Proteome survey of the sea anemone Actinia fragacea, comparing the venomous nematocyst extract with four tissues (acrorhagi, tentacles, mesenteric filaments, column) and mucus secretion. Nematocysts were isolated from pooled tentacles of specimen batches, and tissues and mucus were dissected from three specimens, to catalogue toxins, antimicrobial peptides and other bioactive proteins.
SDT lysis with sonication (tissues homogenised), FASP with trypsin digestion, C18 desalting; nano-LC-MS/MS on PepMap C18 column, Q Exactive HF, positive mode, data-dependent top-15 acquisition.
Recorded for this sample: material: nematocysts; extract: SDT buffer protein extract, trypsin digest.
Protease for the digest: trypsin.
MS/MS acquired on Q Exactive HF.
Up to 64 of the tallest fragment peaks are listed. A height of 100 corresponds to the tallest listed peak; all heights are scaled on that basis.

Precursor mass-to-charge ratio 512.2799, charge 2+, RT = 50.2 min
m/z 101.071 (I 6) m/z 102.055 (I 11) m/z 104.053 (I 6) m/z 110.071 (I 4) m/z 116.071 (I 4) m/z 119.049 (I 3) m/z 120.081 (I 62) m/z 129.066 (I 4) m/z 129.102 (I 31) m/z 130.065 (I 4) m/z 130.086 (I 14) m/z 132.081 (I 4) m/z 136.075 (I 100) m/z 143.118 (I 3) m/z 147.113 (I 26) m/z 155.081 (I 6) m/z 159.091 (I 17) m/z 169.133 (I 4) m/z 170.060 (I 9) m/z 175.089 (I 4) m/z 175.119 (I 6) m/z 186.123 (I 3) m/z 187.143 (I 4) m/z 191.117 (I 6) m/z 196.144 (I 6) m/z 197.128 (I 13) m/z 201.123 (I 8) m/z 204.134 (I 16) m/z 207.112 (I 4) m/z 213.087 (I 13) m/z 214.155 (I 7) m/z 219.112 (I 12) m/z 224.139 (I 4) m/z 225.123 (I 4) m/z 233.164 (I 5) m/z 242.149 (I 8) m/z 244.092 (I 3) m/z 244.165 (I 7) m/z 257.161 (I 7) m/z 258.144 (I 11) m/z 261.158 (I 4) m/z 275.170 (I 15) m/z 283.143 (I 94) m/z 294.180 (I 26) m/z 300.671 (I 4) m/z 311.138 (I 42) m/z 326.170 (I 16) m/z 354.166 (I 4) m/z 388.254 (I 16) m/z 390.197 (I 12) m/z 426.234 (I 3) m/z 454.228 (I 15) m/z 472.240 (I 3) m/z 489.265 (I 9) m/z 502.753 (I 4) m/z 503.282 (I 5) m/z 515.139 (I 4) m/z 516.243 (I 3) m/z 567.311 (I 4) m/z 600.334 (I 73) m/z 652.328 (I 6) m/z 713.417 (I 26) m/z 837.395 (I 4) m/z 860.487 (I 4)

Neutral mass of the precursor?
That works out to 1022.545 Da: (m/z − 1.00728) × 2.

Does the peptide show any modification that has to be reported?
None to report.

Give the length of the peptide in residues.
It contains 8 residues.

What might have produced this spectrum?
YFIPDIQK
Certainty: 99%

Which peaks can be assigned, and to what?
[(101.071, "Q immonium"), (120.081, "F immonium"), (129.102, "y1-H2O+"), (130.086, "y1-NH3+"), (136.075, "Y immonium"), (147.113, "y1+"), (213.087, "int(PD)"), (214.155, "int(IQ-CO)"), (233.164, "int(FI-CO)"), (242.149, "int(IQ)"), (257.161, "y2-H2O+"), (258.144, "y2-NH3+"), (261.158, "int(FI)"), (275.170, "y2+"), (283.143, "a2+"), (300.671, "y5++"), (311.138, "b2+"), (326.170, "int(IPD)"), (388.254, "y3+"), (454.228, "int(PDIQ)"), (503.282, "y4+"), (600.334, "y5+"), (713.417, "y6+"), (860.487, "y7+")]

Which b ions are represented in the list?
b2.

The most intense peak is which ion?
For m/z 136.075, the assignment is Y immonium: the immonium ion of tyrosine.